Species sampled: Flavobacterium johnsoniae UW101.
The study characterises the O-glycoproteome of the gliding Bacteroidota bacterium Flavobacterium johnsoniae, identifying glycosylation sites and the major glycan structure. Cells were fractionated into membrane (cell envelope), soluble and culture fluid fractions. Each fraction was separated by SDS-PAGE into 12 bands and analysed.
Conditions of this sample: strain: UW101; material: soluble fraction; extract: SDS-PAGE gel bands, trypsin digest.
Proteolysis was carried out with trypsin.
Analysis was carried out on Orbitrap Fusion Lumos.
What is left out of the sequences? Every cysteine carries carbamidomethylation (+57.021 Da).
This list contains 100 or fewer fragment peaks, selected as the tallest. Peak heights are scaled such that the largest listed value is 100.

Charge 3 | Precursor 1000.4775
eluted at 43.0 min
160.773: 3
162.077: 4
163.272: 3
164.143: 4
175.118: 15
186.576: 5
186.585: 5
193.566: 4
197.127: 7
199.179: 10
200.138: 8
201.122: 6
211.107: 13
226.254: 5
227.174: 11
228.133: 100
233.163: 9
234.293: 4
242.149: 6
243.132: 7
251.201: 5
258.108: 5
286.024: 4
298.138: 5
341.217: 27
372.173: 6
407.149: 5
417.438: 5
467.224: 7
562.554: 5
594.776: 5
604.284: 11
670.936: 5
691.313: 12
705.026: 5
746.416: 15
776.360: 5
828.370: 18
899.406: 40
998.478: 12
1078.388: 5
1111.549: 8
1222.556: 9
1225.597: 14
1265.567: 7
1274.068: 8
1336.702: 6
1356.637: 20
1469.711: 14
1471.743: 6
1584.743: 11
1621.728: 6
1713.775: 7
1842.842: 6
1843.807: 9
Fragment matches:
175.118 y1+
467.224 y3+
604.284 y4+
691.313 y5+
828.370 y6+
899.406 y7+
998.478 y8+
1111.549 y9+
1225.597 y10+
1356.637 y11+
1469.711 y12+
1584.743 y13+
1713.775 y14+
1842.842 y15+
228.133 b2+
341.217 b3+
211.107 b2-NH3+
200.138 a2+
199.179 int(II-CO)
201.122 int(IS)
227.174 int(II)
242.149 int(QI)
243.132 int(LE)
372.173 int(LEE)
Sequence: VQIISCTGANLEEDIMNLVAHSHYER [0.99]
Cleavages seen: 16 of 25
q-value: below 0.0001
Protein: Deoxyhypusine synthase (Fjoh_2810, A5FG35)
Location: 64-89
Neutral mass: 2998.411 Da